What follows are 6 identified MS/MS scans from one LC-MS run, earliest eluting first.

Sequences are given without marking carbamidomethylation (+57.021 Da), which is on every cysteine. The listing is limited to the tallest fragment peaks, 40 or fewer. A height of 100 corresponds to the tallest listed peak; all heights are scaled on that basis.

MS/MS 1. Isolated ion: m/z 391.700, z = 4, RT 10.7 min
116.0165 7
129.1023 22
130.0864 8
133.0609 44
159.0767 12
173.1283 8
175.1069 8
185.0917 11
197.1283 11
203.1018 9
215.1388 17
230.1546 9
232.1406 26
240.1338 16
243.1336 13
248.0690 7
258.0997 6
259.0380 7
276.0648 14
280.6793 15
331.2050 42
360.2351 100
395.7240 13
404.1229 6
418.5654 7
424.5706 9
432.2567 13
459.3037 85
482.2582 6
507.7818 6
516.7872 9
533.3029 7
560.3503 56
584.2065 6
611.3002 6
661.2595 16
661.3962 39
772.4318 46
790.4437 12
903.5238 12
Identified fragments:
360.2351 → y3
459.3037 → y4
560.3503 → y5
772.4318 → y7-H2O
331.2050 → y6^2
661.3962 → y6
129.1023 → y1-H2O
215.1388 → int EL-CO
661.2595 → b5
280.6793 → y5^2
276.0648 → b2
395.7240 → y7^2
243.1336 → int EL
790.4437 → y7
903.5238 → y8
185.0917 → int TT-H2O
516.7872 → y9^2
230.1546 → y4^2
203.1018 → int TT
175.1069 → int TT-CO
130.0864 → y1-NH3
248.0690 → a2
258.0997 → b4-NH3^2
507.7818 → y9-H2O^2
404.1229 → b3
Assignment: DCQKELETTVGRK (99%)
Modified residues: only the fixed ones
Bond coverage: 9 of 12

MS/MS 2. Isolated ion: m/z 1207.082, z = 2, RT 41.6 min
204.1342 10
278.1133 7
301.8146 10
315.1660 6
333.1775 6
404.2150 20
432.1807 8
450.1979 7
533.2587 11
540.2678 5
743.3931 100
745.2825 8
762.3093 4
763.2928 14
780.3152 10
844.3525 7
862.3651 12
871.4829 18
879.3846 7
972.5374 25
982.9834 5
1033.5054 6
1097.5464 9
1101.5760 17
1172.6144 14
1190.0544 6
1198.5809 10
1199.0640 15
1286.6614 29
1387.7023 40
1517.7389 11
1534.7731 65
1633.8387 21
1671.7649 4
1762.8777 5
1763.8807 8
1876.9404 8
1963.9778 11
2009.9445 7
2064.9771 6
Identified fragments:
743.3931 → y7
1534.7731 → y14
1387.7023 → y13
1286.6614 → y12
972.5374 → y9
1633.8387 → y15
404.2150 → y4
871.4829 → y8
1101.5760 → y10
763.2928 → b8-NH3
1172.6144 → y11
862.3651 → b9-NH3
533.2587 → y5
1517.7389 → y14-NH3
1963.9778 → y18
1198.5809 → precursor-NH3^2
780.3152 → b8
204.1342 → y2
1876.9404 → y17
1763.8807 → y16 13C
432.1807 → b5-H2O
278.1133 → b3
879.3846 → b9
2009.9445 → b19
450.1979 → b5
333.1775 → y3
315.1660 → y3-H2O
1762.8777 → y16
540.2678 → int PLEAE
762.3093 → b8-H2O
Assignment: GYGATSNEVFTNAETKPLEAEGK (99%)
Modified residues: none
Bond coverage: 17 of 22

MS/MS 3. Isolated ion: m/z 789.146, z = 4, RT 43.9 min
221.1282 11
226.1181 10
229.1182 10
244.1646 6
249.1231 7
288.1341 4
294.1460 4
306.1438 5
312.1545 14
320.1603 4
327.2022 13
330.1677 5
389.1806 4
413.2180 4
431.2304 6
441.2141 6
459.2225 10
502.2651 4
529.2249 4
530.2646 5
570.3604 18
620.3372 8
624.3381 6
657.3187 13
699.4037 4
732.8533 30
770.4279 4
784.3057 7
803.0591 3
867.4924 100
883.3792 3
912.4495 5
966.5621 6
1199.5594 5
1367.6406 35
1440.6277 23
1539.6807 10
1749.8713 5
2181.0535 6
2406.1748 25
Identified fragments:
867.4924 → y8
2406.1748 → y23
570.3604 → y5
312.1545 → b3-H2O
657.3187 → int PQSSEK
327.2022 → int PTK
221.1282 → int TF-CO
229.1182 → b2
226.1181 → int PQ
459.2225 → b4-H2O
249.1231 → int TF
966.5621 → y9
624.3381 → int PAEPTK
2181.0535 → y21
244.1646 → y2
1749.8713 → y17
530.2646 → b5-H2O
330.1677 → b3
306.1438 → int FAS
529.2249 → int PQSSE
288.1341 → int FAS-H2O
320.1603 → int TFA
699.4037 → y6
Assignment: EVTFASLPQSSEKPPSADSNDVPAEPTKPK (90%)
Modified residues: none
Bond coverage: 10 of 29
Probable second peptide in the scan: IPPASEAYEPAGFTK, 2+, precursor 789.39. Ions: y6 620.3372, y8 912.4495, y11 1199.5594, y13 1367.6406

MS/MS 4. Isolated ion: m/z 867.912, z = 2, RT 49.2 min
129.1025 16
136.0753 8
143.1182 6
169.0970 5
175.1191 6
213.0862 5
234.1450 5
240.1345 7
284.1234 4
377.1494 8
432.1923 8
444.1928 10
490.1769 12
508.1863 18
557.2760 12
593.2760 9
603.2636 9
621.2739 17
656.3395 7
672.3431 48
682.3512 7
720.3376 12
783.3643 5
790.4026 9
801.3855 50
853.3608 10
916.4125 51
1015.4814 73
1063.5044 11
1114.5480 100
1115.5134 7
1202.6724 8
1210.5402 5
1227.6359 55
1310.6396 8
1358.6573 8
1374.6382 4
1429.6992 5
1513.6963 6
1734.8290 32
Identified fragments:
1114.5480 → y10
1015.4814 → y9
1227.6359 → y11
916.4125 → y8
801.3855 → y7
672.3431 → y6
508.1863 → b5
621.2739 → b6
557.2760 → y5-H2O
720.3376 → b7
490.1769 → b5-H2O
444.1928 → b5-CH4SO
603.2636 → b6-H2O
593.2760 → a6
377.1494 → b4
656.3395 → b7-CH4SO
175.1191 → y1
1429.6992 → y13
Assignment: TGM[Oxidation]AMIVVDEPTGQNR (98%)
Modified residues: oxidation on M3
Bond coverage: 9 of 15

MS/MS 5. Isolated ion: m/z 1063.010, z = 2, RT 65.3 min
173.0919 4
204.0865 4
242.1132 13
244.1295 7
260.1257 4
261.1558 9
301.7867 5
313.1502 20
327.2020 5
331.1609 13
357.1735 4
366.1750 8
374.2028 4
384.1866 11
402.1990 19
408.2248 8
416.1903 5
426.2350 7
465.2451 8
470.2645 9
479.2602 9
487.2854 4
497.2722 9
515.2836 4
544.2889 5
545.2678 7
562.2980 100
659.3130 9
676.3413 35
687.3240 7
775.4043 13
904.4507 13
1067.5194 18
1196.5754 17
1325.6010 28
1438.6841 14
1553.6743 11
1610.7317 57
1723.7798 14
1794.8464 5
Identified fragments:
562.2980 → y5
1610.7317 → y14
676.3413 → y6
1325.6010 → y11
313.1502 → b4-H2O
402.1990 → b5
1067.5194 → y9
1438.6841 → y12
331.1609 → b4
242.1132 → b3-H2O
904.4507 → y8
775.4043 → y7
384.1866 → b5-H2O
261.1558 → y2
659.3130 → y6-NH3
497.2722 → b6-H2O
465.2451 → y4
408.2248 → y3
244.1295 → y2-NH3
687.3240 → b8
545.2678 → y5-NH3
1794.8464 → y16
416.1903 → int NPGF
487.2854 → a6
374.2028 → a5
173.0919 → int TA
260.1257 → b3
515.2836 → b6
Assignment: ASTAALGDIEEYEVNPGFNK (99%)
Modified residues: none
Bond coverage: 14 of 19

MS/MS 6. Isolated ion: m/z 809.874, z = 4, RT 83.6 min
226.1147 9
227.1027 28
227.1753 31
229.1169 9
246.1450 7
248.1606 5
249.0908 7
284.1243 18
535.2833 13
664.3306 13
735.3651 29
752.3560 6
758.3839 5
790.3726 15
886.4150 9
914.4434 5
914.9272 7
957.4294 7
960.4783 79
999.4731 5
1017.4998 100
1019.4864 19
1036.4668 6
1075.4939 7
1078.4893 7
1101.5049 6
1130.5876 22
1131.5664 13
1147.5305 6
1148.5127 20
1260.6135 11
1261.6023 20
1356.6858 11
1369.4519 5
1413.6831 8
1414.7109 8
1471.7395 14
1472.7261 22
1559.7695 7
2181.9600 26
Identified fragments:
1017.4998 → y9
960.4783 → y8
227.1753 → int LI
735.3651 → y6
227.1027 → int PE
1130.5876 → y10
284.1243 → int GPE
664.3306 → y5
535.2833 → y4
1356.6858 → y12
229.1169 → int ID
1413.6831 → y13
249.0908 → b2
248.1606 → y2
Assignment: TM[Oxidation]SGFDDNGGNEQLIDLGPELGPQAETWTK (90%)
Modified residues: oxidation on M2
Bond coverage: 10 of 29

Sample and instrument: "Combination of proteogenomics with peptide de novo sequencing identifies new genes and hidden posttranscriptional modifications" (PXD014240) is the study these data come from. Sample from Sordaria macrospora. The sample: strain: R19027 (wild type); genotype: wild type; genome: PRJNA391581; material: mycelium; time: 7 days; medium: BMM liquid medium; method: trypsin digestion, pH 8. Peptides were generated by digestion with trypsin.